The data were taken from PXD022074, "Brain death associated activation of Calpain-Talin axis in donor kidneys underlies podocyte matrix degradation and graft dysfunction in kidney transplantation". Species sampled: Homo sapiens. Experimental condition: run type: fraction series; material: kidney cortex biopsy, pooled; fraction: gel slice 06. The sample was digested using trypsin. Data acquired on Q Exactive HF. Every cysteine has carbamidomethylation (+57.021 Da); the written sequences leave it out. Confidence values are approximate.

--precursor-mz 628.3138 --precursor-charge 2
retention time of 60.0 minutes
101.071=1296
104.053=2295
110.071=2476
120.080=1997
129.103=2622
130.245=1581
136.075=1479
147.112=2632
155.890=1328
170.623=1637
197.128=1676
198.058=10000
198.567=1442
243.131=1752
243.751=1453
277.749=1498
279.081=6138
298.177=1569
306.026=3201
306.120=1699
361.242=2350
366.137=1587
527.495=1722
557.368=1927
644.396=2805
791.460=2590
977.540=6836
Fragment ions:
y1 147.112
y3 361.242
y5 557.368
y6 644.396
y7 791.460
y8 977.540
b2 279.081
y1-H2O 129.103
internal PV 197.128
imm M 104.053
imm F 120.080
Peptide call: MM[+15.9949]WFSPVTLK (prob. 60%) or M[+15.9949]MWFSPVTLK (prob. 40%)
These differ only in where the modification sits.
Species: Homo sapiens